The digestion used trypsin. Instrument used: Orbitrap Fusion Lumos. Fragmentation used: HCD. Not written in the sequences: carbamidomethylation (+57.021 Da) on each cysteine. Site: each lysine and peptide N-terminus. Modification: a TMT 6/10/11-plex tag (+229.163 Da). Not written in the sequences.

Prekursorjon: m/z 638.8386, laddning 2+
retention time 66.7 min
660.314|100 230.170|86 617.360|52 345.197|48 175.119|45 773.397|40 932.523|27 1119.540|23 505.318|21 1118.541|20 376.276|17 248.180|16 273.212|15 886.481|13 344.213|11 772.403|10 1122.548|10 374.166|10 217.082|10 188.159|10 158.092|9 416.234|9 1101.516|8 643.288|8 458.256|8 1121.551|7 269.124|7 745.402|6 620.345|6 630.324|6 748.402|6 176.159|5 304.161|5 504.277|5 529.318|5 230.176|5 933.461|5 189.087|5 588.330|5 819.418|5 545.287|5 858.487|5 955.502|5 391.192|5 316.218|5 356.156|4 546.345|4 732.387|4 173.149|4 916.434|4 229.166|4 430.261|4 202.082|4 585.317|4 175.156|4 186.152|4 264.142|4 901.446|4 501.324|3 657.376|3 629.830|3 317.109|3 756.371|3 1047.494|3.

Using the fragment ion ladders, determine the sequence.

Precursor at m/z 638.8386 and 2+, hence neutral mass 1275.663 Da.

y ions, from the C-terminus, starting at water plus a proton (19.018):
y1 175.119: +156.101 = R
y2 304.161: +129.042 = E
y3 391.192: +87.031 = S
y4 504.277: +113.085 = L/I
y5 617.360: +113.083 = L/I
y6 732.387: +115.027 = D
y7 819.418: +87.031 = S
y8 933.461: +114.043 = N
MH+ minus the last y ion: 343.21 = N with the terminal +229.16

b ladder as read from the N-terminus, with a proton (1.007) as the base:
b1 344.213: +343.206 = N with the terminal +229.16
b2 458.256: +114.043 = N
b3 545.287: +87.031 = S
b4 660.314: +115.027 = D
b5 773.397: +113.083 = L/I
b6 886.481: +113.084 = L/I
How far from the last b ion to MH+ minus water? 372.18 = a gap consistent with W + W

The matching sequence is NNSDLLSER, which has a calculated mass of 1275.662 Da. Caveat: nothing in these steps tells L from I.

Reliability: firm, 99%
Ions assigned:
- b4, 660.314
- intact tag, 230.170
- y5, 617.360
- y1, 175.119
- b5, 773.397
- b6, 886.481
- b1, 344.213
- y3-NH3, 374.166
- int SE, 217.082
- y1-NH3, 158.092
- b4-NH3, 643.288
- b2, 458.256
- a5, 745.402
- precursor-NH3++, 630.324
- y2, 304.161
- y4, 504.277
- y8, 933.461
- int SE-CO, 189.087
- y7, 819.418
- b3, 545.287
- a6, 858.487
- b7-H2O, 955.502
- y3, 391.192
- a1, 316.218
- y6, 732.387
- y8-NH3, 916.434
- a2, 430.261
- int NS, 202.082
- precursor-H2O++, 629.830
- int NSD, 317.109
- b5-NH3, 756.371